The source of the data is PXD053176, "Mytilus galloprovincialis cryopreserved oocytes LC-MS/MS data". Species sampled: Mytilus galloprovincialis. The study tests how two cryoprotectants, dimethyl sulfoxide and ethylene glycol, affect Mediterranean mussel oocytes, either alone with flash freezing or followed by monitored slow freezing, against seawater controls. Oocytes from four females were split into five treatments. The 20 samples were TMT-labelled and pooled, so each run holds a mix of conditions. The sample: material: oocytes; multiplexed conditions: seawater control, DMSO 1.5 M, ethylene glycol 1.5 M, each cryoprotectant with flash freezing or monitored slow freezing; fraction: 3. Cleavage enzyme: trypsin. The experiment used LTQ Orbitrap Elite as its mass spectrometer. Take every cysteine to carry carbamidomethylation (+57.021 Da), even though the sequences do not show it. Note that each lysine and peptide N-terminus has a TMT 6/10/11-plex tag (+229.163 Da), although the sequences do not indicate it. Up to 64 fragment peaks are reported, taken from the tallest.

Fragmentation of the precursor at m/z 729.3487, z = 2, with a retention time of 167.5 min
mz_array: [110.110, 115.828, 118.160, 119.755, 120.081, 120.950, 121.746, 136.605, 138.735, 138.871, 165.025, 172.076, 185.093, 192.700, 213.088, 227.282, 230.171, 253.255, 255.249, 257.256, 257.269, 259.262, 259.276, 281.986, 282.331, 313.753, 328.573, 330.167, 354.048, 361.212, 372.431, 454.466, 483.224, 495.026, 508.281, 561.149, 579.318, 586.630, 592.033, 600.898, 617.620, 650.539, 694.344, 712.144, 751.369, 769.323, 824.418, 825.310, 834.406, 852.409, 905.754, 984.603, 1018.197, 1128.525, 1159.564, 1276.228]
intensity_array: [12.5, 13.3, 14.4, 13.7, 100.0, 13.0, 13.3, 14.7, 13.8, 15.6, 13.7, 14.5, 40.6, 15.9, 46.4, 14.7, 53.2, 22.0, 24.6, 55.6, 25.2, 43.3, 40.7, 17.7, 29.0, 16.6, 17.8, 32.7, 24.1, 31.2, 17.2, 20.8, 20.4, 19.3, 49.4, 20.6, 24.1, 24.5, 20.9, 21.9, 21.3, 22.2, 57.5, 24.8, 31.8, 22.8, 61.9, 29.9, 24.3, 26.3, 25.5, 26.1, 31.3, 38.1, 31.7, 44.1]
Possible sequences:
- MFADGTFEPDV	0.90
Explained intensity: 34%
Cleavages seen: 7 of 10
Residues the ladder does not order: F7-E8, P9-V11
Peaks accounted for:
120.081	imm F
230.171	intact tag
330.167	y(3)
361.212	b(1)
508.281	b(2)
579.318	b(3)
694.344	b(4)
751.369	b(5)
824.418	a(6)
834.406	b(6)-H2O
852.409	b(6)
1128.525	b(8)